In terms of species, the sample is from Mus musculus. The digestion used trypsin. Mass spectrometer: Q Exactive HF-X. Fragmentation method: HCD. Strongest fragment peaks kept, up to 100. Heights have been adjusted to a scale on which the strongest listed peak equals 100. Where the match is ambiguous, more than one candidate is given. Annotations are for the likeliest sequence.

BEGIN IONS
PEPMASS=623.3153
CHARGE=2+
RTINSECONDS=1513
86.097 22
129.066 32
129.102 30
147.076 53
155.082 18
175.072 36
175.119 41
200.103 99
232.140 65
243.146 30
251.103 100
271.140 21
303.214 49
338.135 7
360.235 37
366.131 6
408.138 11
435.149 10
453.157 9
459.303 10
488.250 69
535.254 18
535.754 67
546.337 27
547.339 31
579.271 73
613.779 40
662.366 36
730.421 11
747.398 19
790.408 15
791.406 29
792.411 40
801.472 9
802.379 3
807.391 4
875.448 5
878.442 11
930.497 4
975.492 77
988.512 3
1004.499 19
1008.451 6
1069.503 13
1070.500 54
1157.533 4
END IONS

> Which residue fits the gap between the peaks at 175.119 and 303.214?
The difference is 128.095, which corresponds to lysine (K), residue mass 128.095.

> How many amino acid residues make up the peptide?
It has 12 residues.

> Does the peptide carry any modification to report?
Nope.

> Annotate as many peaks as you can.
175.119 → y1 +R
303.214 → y2 +K
747.398 → y6
878.442 → y7 +M
975.492 → y8 +P
488.250 → y8²⁺
129.066 → b2 +AG
200.103 → b3 +A
271.140 → b4 +A
243.146 → a4

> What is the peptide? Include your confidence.
AGAAPMETVDKR
How sure: 99%